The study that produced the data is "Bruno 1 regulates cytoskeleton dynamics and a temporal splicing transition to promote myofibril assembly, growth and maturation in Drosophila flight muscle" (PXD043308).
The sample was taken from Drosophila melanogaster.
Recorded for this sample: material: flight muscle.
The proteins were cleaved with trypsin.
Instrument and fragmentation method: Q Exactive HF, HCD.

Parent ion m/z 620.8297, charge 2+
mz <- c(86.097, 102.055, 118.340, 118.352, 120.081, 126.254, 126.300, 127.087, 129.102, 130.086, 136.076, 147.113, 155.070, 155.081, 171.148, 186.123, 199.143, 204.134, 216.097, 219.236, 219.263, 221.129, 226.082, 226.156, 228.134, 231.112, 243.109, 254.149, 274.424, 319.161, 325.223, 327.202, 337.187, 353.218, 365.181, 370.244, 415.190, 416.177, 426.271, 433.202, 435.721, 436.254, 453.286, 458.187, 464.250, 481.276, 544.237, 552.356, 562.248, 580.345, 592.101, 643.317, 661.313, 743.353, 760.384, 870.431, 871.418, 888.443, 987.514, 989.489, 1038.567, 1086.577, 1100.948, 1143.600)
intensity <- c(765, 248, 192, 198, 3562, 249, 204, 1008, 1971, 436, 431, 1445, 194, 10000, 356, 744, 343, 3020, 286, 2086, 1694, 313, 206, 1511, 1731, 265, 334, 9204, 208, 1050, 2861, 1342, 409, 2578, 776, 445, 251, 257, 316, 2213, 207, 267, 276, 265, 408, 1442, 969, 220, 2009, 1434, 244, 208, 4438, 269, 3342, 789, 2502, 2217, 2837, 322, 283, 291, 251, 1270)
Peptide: PGVVQVVENDGK, probability 99%
Chemical formula: C53H89N15O19
Share of listed intensity explained: 82%
Protein's organism: Drosophila melanogaster
Measured neutral mass: 1239.645 Da
Order not fixed by the main ion series: none
Peak labels: 147.113 [y1], 204.134 [y2], 319.161 [y3], 433.202 [y4], 562.248 [y5], 661.313 [y6], 760.384 [y7], 888.443 [y8], 987.514 [y9], 1086.577 [y10], 1143.600 [y11], 155.081 [b2], 254.149 [b3], 353.218 [b4], 481.276 [b5], 580.345 [b6], 129.102 [y1-H2O], 130.086 [y1-NH3], 186.123 [y2-H2O], 415.190 [y4-H2O], 416.177 [y4-NH3], 544.237 [y5-H2O], 743.353 [y7-NH3], 870.431 [y8-H2O], 871.418 [y8-NH3], 435.721 [y8-H2O++], 464.250 [b5-NH3], 127.087 [a2], 226.156 [a3], 325.223 [a4], 171.148 [internal VV-CO], 199.143 [internal VV], 228.134 [internal VQ], 327.202 [internal VVQ], 426.271 [internal VVQV], 458.187 [internal VEND], 102.055 [imm(E)]